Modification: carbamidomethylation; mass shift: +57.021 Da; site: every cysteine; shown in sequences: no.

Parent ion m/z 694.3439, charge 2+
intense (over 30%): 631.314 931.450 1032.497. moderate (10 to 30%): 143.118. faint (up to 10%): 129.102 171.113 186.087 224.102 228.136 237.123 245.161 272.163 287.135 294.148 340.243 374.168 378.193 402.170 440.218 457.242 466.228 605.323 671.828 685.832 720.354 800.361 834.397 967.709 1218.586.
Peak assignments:
605.323: y5
720.354: y6 +D
834.397: y7 +N
931.450: y8 +P
466.228: y8 2+
1032.497: y9 +T
171.113: b2 +GL
228.136: b3 +G
457.242: b5 +QT
440.218: b5-NH3
143.118: a2
685.832: precursor-NH3 2+
186.087: GQ internal
287.135: GQT internal
Assignment: GLGQTPNDERSTL - almost certain, 99%
Error: -0.5 ppm; Share of listed intensity explained: 72%; Measured neutral mass: 1386.673 Da; Stretches of unproven order: G1-L2, E9-L13

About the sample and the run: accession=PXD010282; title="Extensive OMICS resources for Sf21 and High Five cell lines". The study's record names Spodoptera frugiperda and Trichoplusia ni. Enzyme used for proteolysis: trypsin. Fragment peaks have been charge-reduced to 1+ wherever their charge could be determined.